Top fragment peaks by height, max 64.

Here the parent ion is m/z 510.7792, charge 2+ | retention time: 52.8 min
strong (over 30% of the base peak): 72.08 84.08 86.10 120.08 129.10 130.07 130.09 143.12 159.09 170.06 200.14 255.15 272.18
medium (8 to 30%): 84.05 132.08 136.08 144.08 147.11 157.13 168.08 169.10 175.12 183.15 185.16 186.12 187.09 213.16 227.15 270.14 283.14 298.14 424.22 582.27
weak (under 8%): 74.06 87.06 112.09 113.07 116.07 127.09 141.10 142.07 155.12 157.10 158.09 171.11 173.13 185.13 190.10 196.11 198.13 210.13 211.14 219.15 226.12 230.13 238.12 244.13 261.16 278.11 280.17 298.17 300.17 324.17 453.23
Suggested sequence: WLSPIYNK
Posterior probability: 95%
Formula: C50H73N11O12 | Calculated monoisotopic mass: 1019.5440 Da | Cleavages seen: 4 of 7 | Organism: Priestia megaterium | Stretches of unproven order: W1-L2, S3-I5
Identified fragments:
147.11,y1
261.16,y2
424.22,y3
300.17,b2
129.10,y1-18
130.09,y1-17
244.13,y2-17
272.18,a2
84.08,imm. K-17
86.10,imm. L/I
87.06,imm. N
136.08,imm. Y
159.09,imm. W

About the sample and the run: Sampled organism(s): Priestia megaterium NBRC 15308 = ATCC 14581. Conditions of this sample: strain: NBRC 15308 (ATCC 14581). The protein sample was treated with trypsin for digestion. Spectra from Q Exactive.